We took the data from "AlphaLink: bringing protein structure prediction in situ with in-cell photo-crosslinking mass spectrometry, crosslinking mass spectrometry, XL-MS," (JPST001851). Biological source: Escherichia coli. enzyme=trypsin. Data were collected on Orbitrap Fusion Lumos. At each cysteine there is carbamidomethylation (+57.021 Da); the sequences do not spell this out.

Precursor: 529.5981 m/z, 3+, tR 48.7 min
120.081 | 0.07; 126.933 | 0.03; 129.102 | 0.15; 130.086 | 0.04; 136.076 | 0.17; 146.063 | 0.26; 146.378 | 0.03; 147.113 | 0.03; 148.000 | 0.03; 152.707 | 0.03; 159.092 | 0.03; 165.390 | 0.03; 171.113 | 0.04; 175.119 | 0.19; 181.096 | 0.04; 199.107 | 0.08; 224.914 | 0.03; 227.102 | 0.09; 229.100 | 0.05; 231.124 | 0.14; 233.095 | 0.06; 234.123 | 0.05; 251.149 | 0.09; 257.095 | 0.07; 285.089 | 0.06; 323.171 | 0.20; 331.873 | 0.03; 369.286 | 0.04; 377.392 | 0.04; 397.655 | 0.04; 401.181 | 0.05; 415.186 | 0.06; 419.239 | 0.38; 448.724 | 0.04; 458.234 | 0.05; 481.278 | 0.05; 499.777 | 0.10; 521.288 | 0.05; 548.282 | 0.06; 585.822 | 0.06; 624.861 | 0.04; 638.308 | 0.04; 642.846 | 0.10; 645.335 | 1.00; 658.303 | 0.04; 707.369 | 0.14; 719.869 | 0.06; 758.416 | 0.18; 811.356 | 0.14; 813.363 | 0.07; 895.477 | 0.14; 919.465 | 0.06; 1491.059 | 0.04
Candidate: (ac)-MENFKHLPEPFR (near certain)
Mods: acetylation on the N-terminus; Elemental formula: C73H107N19O19S; Explained intensity: 63%; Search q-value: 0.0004; Protein: Tryptophanase (tnaA, Q8XB34); Protein positions: 1-12; Taxon: Escherichia coli; Neutral mass: 1585.772 Da
Peak labels:
- imm F, 120.081
- a1+, 146.063
- y1+, 175.119
- int. PE-CO, 199.107
- int. PE, 227.102
- int. HL, 251.149
- b2-H2O+, 285.089
- y5++, 323.171
- b6++, 415.186
- y3+, 419.239
- y4+, 548.282
- y9++, 585.822
- y10++, 642.846
- y5+, 645.335
- y11++, 707.369
- y6+, 758.416
- b6-H2O+, 811.356
- y7+, 895.477